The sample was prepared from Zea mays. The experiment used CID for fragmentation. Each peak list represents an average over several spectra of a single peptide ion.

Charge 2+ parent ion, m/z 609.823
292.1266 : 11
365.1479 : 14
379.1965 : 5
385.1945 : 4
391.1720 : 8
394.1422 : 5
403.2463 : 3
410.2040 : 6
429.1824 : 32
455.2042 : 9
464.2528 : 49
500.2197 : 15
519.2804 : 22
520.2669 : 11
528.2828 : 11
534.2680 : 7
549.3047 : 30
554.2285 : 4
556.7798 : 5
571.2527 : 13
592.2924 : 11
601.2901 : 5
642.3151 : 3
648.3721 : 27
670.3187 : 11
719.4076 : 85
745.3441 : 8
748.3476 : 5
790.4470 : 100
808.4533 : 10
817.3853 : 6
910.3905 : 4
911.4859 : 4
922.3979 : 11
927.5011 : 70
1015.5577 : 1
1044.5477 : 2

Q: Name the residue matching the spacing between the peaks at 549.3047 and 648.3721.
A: The gap is 99.0674, which matches valine (V), residue mass 99.0684.

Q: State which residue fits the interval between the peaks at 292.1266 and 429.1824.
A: The residue mass of histidine (H) is 137.0589, which matches the gap of 137.0558.

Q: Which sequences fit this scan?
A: YQHAAVFVGAR
Confidence in the match: firm

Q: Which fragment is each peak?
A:
m/z 292.1266: b2
m/z 379.1965: int HAAV
m/z 429.1824: b3
m/z 464.2528: y9++
m/z 500.2197: b4
m/z 528.2828: y10++
m/z 549.3047: y5
m/z 554.2285: b5-NH3
m/z 571.2527: b5
m/z 648.3721: y6
m/z 670.3187: b6
m/z 719.4076: y7
m/z 790.4470: y8
m/z 817.3853: b7
m/z 927.5011: y9

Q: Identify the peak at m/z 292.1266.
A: The peak at m/z 292.1266 is the ion b2, which here means the first 2 residues (YQ), charge 1+.